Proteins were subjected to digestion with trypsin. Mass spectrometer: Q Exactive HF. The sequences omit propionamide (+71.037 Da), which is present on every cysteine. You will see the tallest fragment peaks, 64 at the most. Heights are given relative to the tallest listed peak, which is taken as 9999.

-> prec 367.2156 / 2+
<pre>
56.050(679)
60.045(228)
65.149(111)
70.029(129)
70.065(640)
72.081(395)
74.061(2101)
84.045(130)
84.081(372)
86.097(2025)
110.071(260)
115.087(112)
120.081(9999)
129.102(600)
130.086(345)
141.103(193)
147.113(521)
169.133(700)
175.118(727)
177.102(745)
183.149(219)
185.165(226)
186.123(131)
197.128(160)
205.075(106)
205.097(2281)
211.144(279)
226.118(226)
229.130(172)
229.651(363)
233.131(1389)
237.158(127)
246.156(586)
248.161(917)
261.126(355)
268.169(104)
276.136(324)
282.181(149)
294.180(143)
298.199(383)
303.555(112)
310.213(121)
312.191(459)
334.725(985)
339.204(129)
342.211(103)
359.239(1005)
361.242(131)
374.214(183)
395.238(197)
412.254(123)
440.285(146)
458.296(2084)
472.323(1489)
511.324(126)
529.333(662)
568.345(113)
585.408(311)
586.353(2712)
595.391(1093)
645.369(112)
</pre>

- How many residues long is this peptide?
  Peptide length = 7 residues.

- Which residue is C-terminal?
  Lysine, written K.

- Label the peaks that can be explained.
  y1 147.113 | y2 248.161 | y3 361.242 | y4 458.296 | y4^2+ 229.651 | y5 529.333 | y6 586.353 | b2 205.097 | b3 276.136 | y1-H2O 129.102 | y1-NH3 130.086 | y4-H2O 440.285 | y5-H2O 511.324 | y6-H2O 568.345 | a2 177.102 | PL-CO internal 183.149 | PL internal 211.144 | GAP internal 226.118 | APL internal 282.181 | PLT-H2O internal 294.180 | PLT internal 312.191 | GAPL internal 339.204 | immonium P 70.065 | immonium T 74.061 | immonium K-NH3 84.081 | immonium L/I 86.097 | immonium F 120.081

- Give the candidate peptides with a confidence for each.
  FGAPLTK - secure

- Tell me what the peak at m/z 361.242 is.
  You are looking at y3 at m/z 361.242, which corresponds to the last 3 residues (LTK), charge 1+.